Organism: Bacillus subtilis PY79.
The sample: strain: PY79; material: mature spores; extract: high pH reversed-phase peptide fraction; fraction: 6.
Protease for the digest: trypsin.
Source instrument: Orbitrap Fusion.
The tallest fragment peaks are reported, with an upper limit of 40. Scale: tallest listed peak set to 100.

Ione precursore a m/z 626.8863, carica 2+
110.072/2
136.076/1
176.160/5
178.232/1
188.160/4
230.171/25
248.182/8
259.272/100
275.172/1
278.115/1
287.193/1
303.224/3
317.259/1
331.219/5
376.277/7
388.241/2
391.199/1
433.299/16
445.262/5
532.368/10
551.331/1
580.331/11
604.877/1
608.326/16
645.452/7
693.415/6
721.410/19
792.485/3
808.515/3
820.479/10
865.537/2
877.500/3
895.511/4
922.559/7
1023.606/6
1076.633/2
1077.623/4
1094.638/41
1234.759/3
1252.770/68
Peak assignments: immonium Y at 136.076, intact tag at 230.171, GGY internal at 278.115, a1 at 303.224, b1 at 331.219, y1 at 376.277, b2 at 388.241, GGYL internal at 391.199, y2 at 433.299, b3 at 445.262, y3 at 532.368, a4 at 580.331, b4 at 608.326, y4 at 645.452, a5 at 693.415, b5 at 721.410, a6 at 792.485, y5 at 808.515, b6 at 820.479, y6 at 865.537, b7 at 877.500, y7 at 922.559, prec at 1252.770
Putative IDs:
#1 [+229.1629]-TGGYLVGK[+229.1629] [very strong]
Modifications: a TMT 6/10/11-plex tag on the N-terminus and a TMT 6/10/11-plex tag on K8
Elemental formula: C52[13C]8H99N11[15N]2O15
Calculated monoisotopic mass: 1251.7593 Da
Share of listed intensity explained: 56%
Cleavages seen: 7 of 7